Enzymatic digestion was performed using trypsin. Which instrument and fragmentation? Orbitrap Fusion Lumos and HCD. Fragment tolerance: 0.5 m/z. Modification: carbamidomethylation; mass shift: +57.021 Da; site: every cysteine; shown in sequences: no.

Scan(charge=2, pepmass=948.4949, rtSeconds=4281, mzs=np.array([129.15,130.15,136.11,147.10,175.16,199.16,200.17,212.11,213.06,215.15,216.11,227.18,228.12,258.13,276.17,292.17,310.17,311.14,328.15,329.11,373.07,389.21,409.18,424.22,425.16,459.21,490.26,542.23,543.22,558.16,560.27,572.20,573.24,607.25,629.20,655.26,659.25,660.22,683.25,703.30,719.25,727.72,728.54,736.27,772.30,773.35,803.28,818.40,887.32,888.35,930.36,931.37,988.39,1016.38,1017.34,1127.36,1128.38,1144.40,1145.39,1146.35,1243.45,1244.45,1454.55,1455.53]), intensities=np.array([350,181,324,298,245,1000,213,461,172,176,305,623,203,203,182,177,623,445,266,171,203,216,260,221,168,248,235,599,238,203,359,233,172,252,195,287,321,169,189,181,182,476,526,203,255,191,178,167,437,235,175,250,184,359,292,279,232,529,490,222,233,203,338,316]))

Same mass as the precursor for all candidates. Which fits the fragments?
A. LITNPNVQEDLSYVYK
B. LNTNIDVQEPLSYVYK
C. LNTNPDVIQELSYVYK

Answer: A, LITNPNVQEDLSYVYK. Ion types: b and y; matched: 15 for A, 9 for B and 10 for C.

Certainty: 0.99
Marked peaks:
y1 147.10
y2 310.17
y3 409.18
y4 572.20
y5 659.25
y6 772.30
y7 887.32
y8 1016.38
y9 1144.40
y10 1243.45
y12 1454.55
y12++ 727.72
b2 227.18
b3 328.15
y1-H2O 129.15
y2-H2O 292.17
y9-NH3 1127.36
b4-H2O 424.22
a2 199.16
imm Y 136.11
y5 iso1 660.22
y7 iso1 888.35
y8 iso1 1017.34
y9-NH3 iso1 1128.38
y10 iso1 1244.45
y12 iso1 1455.53